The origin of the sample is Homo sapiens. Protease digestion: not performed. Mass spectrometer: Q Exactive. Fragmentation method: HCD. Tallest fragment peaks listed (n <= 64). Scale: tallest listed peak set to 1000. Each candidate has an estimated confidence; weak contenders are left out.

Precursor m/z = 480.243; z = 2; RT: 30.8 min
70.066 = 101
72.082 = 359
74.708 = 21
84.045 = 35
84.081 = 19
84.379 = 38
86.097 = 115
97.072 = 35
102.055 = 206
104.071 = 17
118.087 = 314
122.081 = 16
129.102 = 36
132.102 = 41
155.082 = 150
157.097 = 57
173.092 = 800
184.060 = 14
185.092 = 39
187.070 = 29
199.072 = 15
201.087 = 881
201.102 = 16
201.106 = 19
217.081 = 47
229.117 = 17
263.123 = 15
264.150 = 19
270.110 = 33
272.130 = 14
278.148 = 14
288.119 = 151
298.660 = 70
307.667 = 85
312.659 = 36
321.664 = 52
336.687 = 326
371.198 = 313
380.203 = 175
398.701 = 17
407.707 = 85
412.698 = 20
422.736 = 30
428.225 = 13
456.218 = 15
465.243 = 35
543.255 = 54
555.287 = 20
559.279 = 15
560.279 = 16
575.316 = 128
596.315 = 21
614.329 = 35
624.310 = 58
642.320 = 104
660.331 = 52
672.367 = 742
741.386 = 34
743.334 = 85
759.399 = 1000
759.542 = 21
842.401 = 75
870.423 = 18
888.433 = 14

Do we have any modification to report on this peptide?
No modification to report.

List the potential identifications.
- AESPSRDVV (99%)

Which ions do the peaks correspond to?
70.066 (Imm-P); 72.082 (Imm-V); 84.045 (Imm-E-H2O); 102.055 (Imm-E); 118.087 (y1); 157.097 (internal SP-CO); 173.092 (a2); 185.092 (internal SP); 199.072 (internal ES-H2O); 201.087 (b2); 217.081 (internal ES); 270.110 (b3-H2O); 288.119 (b3); 336.687 (y6 2+); 371.198 (y7-H2O 2+); 380.203 (y7 2+); 412.698 (b8-H2O 2+); 428.225 (internal SPSR); 456.218 (internal PSRD); 555.287 (internal PSRDV); 575.316 (y5); 672.367 (y6); 741.386 (y7-H2O); 743.334 (b7); 759.399 (y7); 842.401 (b8); 870.423 (y8-H2O)

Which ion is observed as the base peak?
The peak at m/z 759.399 is y7: the last 7 residues (SPSRDVV), charge 1+.